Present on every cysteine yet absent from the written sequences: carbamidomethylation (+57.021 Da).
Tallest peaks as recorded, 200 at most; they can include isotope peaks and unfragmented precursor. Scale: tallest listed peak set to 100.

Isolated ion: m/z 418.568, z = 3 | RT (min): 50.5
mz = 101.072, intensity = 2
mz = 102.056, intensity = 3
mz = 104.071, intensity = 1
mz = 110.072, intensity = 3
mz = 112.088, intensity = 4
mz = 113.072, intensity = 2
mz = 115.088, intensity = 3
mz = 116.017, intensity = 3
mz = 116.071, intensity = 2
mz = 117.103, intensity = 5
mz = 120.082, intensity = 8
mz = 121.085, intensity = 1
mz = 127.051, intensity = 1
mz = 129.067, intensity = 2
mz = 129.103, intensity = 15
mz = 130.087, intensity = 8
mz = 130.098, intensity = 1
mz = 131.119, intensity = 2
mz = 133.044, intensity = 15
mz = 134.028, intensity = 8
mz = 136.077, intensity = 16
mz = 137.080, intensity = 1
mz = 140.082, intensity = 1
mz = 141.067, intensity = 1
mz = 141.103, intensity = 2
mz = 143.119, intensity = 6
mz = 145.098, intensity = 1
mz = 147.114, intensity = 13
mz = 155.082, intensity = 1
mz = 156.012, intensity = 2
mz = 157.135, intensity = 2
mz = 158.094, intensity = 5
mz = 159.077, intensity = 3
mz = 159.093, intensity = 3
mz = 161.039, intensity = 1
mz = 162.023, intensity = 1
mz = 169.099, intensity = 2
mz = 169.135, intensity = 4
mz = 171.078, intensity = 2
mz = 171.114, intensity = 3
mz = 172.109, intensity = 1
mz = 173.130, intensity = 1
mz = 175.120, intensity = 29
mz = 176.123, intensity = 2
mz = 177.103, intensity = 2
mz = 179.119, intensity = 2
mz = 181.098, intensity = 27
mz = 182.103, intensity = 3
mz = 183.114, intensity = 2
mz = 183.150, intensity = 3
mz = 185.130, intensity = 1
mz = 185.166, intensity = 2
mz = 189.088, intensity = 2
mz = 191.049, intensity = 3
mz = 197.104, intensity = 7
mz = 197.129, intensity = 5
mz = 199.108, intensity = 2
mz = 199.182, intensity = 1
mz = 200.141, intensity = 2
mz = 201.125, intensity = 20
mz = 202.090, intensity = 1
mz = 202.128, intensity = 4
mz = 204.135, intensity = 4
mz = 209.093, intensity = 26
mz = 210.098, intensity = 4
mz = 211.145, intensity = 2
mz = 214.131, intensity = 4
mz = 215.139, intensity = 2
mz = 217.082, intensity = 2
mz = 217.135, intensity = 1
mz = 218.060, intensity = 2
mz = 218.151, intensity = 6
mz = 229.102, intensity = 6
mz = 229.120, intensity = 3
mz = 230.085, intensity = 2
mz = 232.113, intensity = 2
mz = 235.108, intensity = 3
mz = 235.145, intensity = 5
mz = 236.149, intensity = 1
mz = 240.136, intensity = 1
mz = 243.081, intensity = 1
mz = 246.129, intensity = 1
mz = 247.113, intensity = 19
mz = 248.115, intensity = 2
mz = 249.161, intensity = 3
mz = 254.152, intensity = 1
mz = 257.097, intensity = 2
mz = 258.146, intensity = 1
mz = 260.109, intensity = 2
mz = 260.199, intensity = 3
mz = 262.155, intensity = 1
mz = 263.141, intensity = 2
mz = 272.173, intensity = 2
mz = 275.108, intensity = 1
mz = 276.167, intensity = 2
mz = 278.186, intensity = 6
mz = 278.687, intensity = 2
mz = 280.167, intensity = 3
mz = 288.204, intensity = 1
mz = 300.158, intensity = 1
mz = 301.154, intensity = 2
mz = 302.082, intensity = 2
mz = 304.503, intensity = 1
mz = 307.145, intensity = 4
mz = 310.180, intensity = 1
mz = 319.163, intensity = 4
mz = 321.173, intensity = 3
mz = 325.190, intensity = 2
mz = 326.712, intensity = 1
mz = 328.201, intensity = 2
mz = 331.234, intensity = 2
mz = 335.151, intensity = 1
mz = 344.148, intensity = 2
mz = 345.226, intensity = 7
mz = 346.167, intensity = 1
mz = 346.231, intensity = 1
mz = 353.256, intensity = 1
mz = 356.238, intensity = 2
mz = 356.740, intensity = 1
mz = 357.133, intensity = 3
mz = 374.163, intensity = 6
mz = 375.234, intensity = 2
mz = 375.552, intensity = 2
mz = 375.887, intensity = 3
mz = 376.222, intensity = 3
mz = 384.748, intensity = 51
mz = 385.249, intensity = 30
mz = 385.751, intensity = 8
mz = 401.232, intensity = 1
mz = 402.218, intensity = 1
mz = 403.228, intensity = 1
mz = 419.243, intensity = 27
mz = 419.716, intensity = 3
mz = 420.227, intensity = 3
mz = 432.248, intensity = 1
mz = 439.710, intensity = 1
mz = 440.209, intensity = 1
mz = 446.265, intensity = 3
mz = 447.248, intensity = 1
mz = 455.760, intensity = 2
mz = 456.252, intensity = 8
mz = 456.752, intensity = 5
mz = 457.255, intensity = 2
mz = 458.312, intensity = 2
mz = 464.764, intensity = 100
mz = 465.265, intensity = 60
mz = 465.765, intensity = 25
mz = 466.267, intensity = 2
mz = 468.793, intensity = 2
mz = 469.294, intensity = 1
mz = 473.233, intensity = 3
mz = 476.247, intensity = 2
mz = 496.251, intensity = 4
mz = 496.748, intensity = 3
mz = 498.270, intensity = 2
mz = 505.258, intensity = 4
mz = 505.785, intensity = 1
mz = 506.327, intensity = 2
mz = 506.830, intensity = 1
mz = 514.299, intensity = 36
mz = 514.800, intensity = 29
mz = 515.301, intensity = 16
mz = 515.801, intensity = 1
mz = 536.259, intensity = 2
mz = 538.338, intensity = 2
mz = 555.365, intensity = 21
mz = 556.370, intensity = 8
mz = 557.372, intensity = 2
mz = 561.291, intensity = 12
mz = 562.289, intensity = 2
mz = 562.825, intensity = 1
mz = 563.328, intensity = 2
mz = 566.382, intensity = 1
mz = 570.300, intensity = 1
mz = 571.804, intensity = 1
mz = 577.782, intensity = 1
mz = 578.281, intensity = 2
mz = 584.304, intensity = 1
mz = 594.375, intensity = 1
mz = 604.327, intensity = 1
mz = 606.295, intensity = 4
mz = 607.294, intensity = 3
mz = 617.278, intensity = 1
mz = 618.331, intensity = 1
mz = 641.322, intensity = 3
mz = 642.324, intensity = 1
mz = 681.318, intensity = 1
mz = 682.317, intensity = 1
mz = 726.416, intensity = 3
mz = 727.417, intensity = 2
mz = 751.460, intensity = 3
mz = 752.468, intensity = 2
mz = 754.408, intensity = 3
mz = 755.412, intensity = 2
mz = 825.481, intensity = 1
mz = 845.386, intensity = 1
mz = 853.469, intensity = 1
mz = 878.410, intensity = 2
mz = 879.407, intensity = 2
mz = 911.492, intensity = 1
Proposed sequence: EPVCGRPLGIR
How sure: high, 99%
Modified residues: only the fixed ones
Share of listed intensity explained: 57%
Cleavages seen: 10 of 10
Source protein: Adipocyte plasma membrane-associated protein (APMAP, Q9HDC9)
Protein positions: 146-156
Species: Homo sapiens
Peak identities: 102.06 -> a1, 112.09 -> imm(R-NH3), 133.04 -> imm(C(cam)), 143.12 -> internal LG-CO, 158.09 -> y1-NH3, 169.14 -> internal PV-CO, 171.11 -> internal LG, 175.12 -> y1, 176.12 -> y1 13C, 183.15 -> internal PL-CO, 197.13 -> internal PV, 199.11 -> a2, 209.09 -> b2-H2O, 210.10 -> b2-H2O 13C, 211.15 -> internal PL, 214.13 -> internal GR, 218.06 -> internal CG, 232.11 -> internal VC-CO, 260.11 -> internal VC, 278.19 -> y5++, 278.69 -> y5++ 13C, 288.20 -> y2, 310.18 -> y8+++, 328.20 -> y3-NH3, 345.23 -> y3, 346.23 -> y3 13C, 356.24 -> y6++, 356.74 -> y6++ 13C, 374.16 -> internal CGR, 375.55 -> y10+++, 375.89 -> y10+++ 13C, 376.22 -> y10+++ 13C2, 384.75 -> y7++, 385.25 -> y7++ 13C, 385.75 -> y7++ 13C2, 456.25 -> y8-NH3++, 456.75 -> y8-NH3++ 13C, 457.26 -> y8-NH3++ 13C2, 458.31 -> y4, 464.76 -> y8++, 465.27 -> y8++ 13C, 465.77 -> y8++ 13C2, 466.27 -> y8++ 13C3, 473.23 -> internal VCGR, 505.79 -> y9-NH3++, 514.30 -> y9++, 514.80 -> y9++ 13C, 515.30 -> y9++ 13C2, 515.80 -> y9++ 13C3, 538.34 -> y5-NH3, 555.37 -> y5, 556.37 -> y5 13C, 557.37 -> y5 13C2, 562.83 -> y10++, 563.33 -> y10++ 13C, 681.32 -> b6-H2O, 682.32 -> b6-H2O 13C, 751.46 -> y7-NH3, 752.47 -> y7-NH3 13C, 911.49 -> y8-NH3

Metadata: The sample was taken from Homo sapiens. Fragmentation method: HCD.